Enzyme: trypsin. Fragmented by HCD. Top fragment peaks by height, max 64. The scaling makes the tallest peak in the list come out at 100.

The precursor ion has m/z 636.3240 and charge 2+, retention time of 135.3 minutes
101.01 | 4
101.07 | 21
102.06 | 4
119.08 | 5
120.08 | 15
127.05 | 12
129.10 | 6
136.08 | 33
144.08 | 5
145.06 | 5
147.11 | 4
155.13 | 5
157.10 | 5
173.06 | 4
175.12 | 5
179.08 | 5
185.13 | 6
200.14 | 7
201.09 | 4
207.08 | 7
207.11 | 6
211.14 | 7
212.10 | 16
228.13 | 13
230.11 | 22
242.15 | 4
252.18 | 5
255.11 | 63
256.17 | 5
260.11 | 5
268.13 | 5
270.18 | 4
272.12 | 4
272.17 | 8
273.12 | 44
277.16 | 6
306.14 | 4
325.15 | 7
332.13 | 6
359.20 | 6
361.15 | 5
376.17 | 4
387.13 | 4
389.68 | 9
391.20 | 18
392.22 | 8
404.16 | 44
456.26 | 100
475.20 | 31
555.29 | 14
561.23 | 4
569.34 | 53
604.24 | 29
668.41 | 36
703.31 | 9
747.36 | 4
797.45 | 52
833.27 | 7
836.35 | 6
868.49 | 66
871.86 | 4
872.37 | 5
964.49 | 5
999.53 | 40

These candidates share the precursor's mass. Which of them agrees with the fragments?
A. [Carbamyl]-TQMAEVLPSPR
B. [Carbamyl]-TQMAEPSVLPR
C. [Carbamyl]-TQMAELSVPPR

Candidate A.

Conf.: almost certain
Interpreted peaks: 175.12 y1, 272.17 y2, 359.20 y3, 456.26 y4, 569.34 y5, 668.41 y6, 797.45 y7, 868.49 y8, 999.53 y9, 145.06 b1, 273.12 b2, 404.16 b3, 475.20 b4, 604.24 b5, 703.31 b6, 555.29 y10-18^2+, 255.11 b2-18, 387.13 b3-17, 376.17 a3, 201.09 int. AE, 211.14 int. LP, 260.11 int. QM, 332.13 int. MAE, 101.07 imm. Q, 102.06 imm. E